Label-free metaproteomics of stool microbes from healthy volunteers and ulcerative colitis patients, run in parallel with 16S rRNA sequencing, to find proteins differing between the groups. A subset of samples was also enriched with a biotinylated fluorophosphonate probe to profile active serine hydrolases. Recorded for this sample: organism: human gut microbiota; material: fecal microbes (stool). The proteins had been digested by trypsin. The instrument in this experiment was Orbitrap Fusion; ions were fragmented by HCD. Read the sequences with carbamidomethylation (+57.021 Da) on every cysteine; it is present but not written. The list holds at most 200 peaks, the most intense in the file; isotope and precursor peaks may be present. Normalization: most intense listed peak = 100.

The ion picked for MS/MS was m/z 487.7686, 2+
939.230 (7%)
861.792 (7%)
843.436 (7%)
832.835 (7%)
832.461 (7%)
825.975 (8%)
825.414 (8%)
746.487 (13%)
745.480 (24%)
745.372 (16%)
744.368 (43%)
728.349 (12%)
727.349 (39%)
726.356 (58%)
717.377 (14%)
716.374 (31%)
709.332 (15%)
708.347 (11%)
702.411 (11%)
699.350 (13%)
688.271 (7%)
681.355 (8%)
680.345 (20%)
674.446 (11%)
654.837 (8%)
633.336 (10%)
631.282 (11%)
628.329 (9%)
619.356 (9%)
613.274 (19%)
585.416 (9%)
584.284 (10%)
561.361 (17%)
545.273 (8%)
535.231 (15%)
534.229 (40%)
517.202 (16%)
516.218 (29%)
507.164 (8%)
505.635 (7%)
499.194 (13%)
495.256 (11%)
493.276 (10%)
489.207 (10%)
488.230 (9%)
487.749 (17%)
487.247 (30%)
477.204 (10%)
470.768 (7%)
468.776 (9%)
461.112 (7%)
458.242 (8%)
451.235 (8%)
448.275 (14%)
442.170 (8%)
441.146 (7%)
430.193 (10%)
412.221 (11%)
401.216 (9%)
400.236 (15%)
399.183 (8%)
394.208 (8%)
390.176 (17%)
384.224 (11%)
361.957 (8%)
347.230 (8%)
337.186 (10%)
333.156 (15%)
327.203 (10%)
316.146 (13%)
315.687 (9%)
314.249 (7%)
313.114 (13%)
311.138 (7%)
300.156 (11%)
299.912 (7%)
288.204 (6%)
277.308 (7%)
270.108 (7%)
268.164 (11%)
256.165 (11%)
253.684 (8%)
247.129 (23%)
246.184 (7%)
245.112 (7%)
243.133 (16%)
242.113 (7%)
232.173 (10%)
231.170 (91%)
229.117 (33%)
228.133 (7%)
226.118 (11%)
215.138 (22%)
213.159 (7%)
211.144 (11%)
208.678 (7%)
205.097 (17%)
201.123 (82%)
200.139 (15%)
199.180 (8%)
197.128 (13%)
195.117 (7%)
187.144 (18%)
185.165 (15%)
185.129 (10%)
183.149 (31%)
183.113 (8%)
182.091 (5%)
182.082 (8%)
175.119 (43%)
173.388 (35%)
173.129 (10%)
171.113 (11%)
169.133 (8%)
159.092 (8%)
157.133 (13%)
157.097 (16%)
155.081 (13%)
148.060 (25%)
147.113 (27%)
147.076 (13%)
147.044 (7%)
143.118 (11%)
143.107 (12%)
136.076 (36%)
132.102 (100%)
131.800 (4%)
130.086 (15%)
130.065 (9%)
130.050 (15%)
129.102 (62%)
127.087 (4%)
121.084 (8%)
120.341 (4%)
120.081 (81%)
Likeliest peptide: FGQGSGPIVL
Confidence: secure
Other candidates: none in contention
Mods: none | Elemental formula: C45H71N11O13 | Calculated mass: 973.5233 Da | Error: -0.7 ppm | Cleavages seen: 8 of 9 | Neutral mass: 973.523 Da | Peptide ends: one end was not made by the enzyme | Residues whose order the peaks leave open: F1-G2
Marked peaks:
* 120.081 = immonium F
* 121.084 = immonium F M+1
* 132.102 = y1
* 205.097 = b2
* 213.159 = y2-H2O
* 231.170 = y2
* 232.173 = y2 M+1
* 242.113 = SGP internal
* 268.164 = GPI internal
* 333.156 = b3
* 390.176 = b4
* 477.204 = b5
* 516.218 = b6-H2O
* 517.202 = b6-NH3
* 534.229 = b6
* 535.231 = b6 M+1
* 613.274 = b7-H2O
* 631.282 = b7
* 716.374 = a8
* 717.377 = a8 M+1
* 726.356 = b8-H2O
* 744.368 = b8
* 745.372 = b8 M+1
* 843.436 = b9